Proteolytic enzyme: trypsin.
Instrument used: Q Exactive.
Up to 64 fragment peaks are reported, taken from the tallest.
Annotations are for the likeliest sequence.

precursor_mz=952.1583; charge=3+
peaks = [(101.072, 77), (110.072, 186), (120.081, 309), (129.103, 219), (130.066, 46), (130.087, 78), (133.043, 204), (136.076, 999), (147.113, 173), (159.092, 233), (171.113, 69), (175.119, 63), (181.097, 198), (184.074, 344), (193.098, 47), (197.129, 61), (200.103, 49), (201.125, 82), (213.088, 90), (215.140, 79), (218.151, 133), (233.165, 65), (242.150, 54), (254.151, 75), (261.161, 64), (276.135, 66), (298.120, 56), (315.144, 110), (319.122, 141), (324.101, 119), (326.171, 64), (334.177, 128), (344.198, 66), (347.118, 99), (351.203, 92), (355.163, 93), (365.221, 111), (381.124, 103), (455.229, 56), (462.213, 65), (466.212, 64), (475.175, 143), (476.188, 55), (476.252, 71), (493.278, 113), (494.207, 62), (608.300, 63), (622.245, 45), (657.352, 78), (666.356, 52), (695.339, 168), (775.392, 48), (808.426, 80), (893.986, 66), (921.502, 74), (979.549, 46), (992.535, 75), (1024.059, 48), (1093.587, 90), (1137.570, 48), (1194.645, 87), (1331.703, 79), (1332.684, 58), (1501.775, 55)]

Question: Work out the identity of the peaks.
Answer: {"147.113": "y1", "218.151": "y2", "365.221": "y3", "493.278": "y4", "608.300": "y5", "695.339": "y6", "808.426": "y7", "921.502": "y8", "992.535": "y9", "1093.587": "y10", "1194.645": "y11", "1331.703": "y12", "666.356": "y12++", "1501.775": "y14", "893.986": "y17++", "1024.059": "y19++", "171.113": "b2", "334.177": "b3", "494.207": "b4", "129.103": "y1-H2O", "130.087": "y1-NH3", "201.125": "y2-NH3", "476.252": "y4-NH3", "657.352": "y12-H2O++", "476.188": "b4-H2O", "466.212": "a4", "197.129": "internal-IT-H2O", "215.140": "internal-IT", "233.165": "internal-FI-CO", "242.150": "internal-LAG", "261.161": "internal-FI", "276.135": "internal-QF", "315.144": "internal-WQ", "319.122": "internal-C(cam)W-CO", "324.101": "internal-YC(cam)", "347.118": "internal-C(cam)W", "381.124": "internal-GYC(cam)", "462.213": "internal-WQF", "475.175": "internal-C(cam)WQ", "622.245": "internal-C(cam)WQF", "101.072": "immonium Q", "110.072": "immonium H", "120.081": "immonium F", "133.043": "immonium C(cam)", "136.076": "immonium Y", "159.092": "immonium W"}

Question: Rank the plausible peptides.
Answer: {"LGYC(cam)WQFITLAGLHTTALISDQFAK": "secure, 99%"}